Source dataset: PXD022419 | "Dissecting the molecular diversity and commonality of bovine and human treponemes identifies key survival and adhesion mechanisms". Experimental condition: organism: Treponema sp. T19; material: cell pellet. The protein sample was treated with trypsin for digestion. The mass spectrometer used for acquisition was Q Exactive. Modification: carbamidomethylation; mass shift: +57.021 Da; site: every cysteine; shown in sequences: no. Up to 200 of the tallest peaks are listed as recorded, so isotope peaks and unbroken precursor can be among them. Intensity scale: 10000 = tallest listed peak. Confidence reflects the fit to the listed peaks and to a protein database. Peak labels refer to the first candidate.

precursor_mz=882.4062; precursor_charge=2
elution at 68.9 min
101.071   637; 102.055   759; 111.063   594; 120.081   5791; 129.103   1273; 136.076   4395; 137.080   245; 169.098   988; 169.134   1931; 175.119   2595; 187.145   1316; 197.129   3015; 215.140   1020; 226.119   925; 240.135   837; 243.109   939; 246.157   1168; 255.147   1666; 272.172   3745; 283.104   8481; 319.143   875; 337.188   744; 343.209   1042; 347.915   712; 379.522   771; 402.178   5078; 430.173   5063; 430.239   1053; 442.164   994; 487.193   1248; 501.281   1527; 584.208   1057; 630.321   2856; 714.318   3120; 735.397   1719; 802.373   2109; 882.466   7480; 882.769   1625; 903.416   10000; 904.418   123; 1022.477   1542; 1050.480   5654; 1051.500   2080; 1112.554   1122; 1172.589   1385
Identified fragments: y9 903.416; b3 283.104; Imm-F 120.081; y10 1050.480; a4 402.178; b4 430.173; y2 272.172; b7 714.318; y6 630.321; y1 175.119; y8 802.373; y2-NH3 255.147; y5 501.281; b5 487.193; b6-NH3 584.208; y4 430.239; y3 343.209; internal-AP 169.098; Imm-E 102.055; Imm-Q 101.071; y9 iso1 904.418
Candidate sequences:
1. [Gln->pyro-Glu]-QGNFGNLFTGDEASAPR (prob. 0.99)
Modifications: cyclisation to pyroglutamate on the N-terminus
Formula: C76H110N22O27
Explained intensity: 63%
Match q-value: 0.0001
From protein: Topo IIA-type catalytic domain-containing protein (HMPREF9195_00216, A0AA87NT65)